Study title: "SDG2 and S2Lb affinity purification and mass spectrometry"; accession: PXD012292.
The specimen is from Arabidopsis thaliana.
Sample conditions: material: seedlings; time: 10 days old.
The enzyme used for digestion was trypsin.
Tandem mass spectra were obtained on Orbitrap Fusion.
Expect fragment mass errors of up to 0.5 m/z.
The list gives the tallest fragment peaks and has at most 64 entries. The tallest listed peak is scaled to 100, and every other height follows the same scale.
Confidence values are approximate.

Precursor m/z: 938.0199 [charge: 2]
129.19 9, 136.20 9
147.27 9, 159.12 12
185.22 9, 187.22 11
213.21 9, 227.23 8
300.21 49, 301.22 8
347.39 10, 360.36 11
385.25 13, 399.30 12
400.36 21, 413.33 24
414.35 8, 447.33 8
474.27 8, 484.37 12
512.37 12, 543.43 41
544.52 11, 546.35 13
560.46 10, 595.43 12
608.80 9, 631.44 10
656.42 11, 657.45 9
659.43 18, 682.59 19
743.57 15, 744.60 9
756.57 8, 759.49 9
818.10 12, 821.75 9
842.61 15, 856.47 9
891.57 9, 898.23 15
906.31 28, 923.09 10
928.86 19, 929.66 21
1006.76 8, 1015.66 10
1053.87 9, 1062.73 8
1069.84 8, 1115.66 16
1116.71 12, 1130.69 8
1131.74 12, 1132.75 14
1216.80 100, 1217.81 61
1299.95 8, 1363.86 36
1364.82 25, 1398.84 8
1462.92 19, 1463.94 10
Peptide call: GELIVM[Oxidation]PYNVSLPVSLK
Estimated probability: 0.99
Calculated mass: 1874.0223 Da
Precursor error: +1.6 ppm
Share of listed intensity explained: 66%
Bonds covered: 12 of 16
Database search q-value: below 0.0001
Residues whose order the peaks leave open: G1-E2, Y8-N9, P13-V14, S15-L16
Fragment assignments: 147.27 [y1] | 347.39 [y3] | 543.43 [y5] | 656.42 [y6] | 743.57 [y7] | 842.61 [y8] | 560.46 [y10++] | 1216.80 [y11] | 1363.86 [y12] | 682.59 [y12++] | 1462.92 [y13] | 187.22 [b2] | 300.21 [b3] | 413.33 [b4] | 512.37 [b5] | 659.43 [b6] | 756.57 [b7] | 1132.75 [b10] | 129.19 [y1-H2O] | 1015.66 [b9-H2O] | 1115.66 [b10-NH3] | 159.12 [a2] | 385.25 [a4] | 484.37 [a5] | 631.44 [a6] | 891.57 [a8] | 136.20 [imm. Y] | 414.35 [b4 13C] | 544.52 [y5 13C] | 744.60 [y7 13C] | 1116.71 [b10-NH3 13C] | 1217.81 [y11 13C] | 1364.82 [y12 13C] | 1463.94 [y13 13C]